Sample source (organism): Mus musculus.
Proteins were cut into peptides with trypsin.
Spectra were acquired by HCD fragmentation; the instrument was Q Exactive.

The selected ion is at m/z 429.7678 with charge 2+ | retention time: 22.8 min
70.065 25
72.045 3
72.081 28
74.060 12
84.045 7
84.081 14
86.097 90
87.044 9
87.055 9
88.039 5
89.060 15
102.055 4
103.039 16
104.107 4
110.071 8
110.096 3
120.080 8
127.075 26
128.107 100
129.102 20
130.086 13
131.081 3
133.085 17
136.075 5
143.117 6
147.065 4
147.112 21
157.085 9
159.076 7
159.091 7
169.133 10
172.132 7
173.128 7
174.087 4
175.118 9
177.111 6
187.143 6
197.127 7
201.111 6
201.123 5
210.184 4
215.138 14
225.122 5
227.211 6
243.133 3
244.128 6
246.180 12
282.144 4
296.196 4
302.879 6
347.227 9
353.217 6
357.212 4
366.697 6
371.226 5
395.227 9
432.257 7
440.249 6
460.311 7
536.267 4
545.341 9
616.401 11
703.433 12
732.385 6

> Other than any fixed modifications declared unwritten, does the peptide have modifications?
Yes, report acetylation on the N-terminus.

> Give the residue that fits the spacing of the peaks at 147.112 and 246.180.
For a gap of 99.068, the match is valine (V), with residue mass 99.068.

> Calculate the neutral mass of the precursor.
First m/z − 1.00728, then × 2: 857.521 Da.

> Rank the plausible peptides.
(ac)-LSGVLTVK (confidence 0.90)

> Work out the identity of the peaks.
| m/z | ion |
|---|---|
| 128.107 | a1 |
| 86.097 | Imm-L/I |
| 72.081 | Imm-V |
| 147.112 | y1 |
| 129.102 | y1-18 |
| 84.081 | Imm-K-17 |
| 215.138 | a2 |
| 130.086 | y1-17 |
| 703.433 | y7 |
| 246.180 | y2 |
| 74.060 | Imm-T |
| 616.401 | y6 |
| 347.227 | y3 |
| 173.128 | int. TV-28 |
| 460.311 | y4 |
| 244.128 | int. SGV |
| 371.226 | int. GVLT |
| 201.123 | int. TV |
| 225.122 | b2-18 |
| 357.212 | int. SGVL |
| 282.144 | b3-18 |
| 243.133 | b2 |

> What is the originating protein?
Titin (Ttn, A2ASS6), residues 19996 to 20003.